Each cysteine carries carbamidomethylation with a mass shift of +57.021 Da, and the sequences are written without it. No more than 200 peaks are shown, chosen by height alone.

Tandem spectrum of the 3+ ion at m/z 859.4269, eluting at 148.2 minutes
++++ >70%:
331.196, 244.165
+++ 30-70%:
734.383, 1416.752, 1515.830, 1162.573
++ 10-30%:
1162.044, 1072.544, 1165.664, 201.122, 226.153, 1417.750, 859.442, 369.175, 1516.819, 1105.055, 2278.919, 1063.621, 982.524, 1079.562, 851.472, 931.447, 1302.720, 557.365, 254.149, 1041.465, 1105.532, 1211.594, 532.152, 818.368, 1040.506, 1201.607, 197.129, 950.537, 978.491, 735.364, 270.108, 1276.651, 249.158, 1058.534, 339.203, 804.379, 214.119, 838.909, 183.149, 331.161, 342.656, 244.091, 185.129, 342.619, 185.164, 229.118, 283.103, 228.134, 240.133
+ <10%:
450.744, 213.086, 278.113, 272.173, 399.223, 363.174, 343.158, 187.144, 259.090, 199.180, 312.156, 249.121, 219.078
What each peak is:
244.17	y2 +PK
331.20	y3 +S
557.37	y5 +LI
851.47	y7 +MY
950.54	y8 +V
1063.62	y9 +I
1416.75	y12 +DHT
1515.83	y13 +V
982.52	y17^2
1162.04	y20^2 +DED
1211.59	y21^2 +V
254.15	b3 +GPV
369.18	b4 +D
226.15	a3
312.16	int(PVD)
1417.75	y12 M+1
Plausible peptides:
1. GPVDEDGDYIVDHTIVMYLISPK: 0.99
Modifications: none
Theoretical neutral mass: 2575.2516 Da
Mass error: +2.8 ppm
Intensity explained: 38%
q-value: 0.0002
Order not fixed by the main ion series: G1-P2, E5-D6, G7-I10, D12-T14, M17-Y18, P22-K23

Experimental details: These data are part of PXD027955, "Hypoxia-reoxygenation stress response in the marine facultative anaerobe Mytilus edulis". This sample is of Mytilus edulis origin. enzyme=trypsin. Instrument used: Q Exactive.